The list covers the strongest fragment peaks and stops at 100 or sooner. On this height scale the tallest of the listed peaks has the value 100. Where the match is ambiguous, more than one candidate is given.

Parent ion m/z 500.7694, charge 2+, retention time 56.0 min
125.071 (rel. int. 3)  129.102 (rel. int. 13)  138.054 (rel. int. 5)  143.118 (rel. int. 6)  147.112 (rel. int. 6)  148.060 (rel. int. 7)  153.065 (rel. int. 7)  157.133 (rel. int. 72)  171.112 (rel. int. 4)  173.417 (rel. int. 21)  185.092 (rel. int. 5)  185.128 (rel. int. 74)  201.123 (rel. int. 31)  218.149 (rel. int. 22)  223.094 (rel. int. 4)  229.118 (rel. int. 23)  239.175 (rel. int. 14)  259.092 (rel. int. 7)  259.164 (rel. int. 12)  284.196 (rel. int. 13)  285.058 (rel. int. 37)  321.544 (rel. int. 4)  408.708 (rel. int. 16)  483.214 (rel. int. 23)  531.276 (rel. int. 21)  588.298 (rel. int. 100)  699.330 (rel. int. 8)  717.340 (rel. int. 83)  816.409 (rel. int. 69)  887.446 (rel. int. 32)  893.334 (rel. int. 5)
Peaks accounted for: y(1) +K (147.112), y(2) +A (218.149), y(5) +PSE (531.276), y(6) +G (588.298), y(7) +E (717.340), y(8) +V (816.409), y(8)++ (408.708), y(9) +A (887.446), b(2) +LA (185.128), b(3) +V (284.196), y(1)-H2O (129.102), y(2)-NH3 (201.123), y(7)-H2O (699.330), a(2) (157.133), int(AV-CO) (143.118), int(AV) (171.112), int(PS) (185.092), int(VE) (229.118)
Candidates:
1. LAVEGPSEAK	0.99
Formula: C43H73N11O16
Theoretical neutral mass: 999.5237 Da
Explained intensity: 80%
Bond coverage: 7 of 9
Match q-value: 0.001
Protein match: Filamin-A (FLNA, P21333)
Residues: 1390-1399
Taxon: Homo sapiens
Observed mass: 999.524 Da
Specificity: one end was not made by the enzyme
Residues the ladder does not order: P6-E8

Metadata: Source organism: Homo sapiens. The enzyme used for digestion was trypsin. Spectra were recorded on Orbitrap Fusion using HCD fragmentation.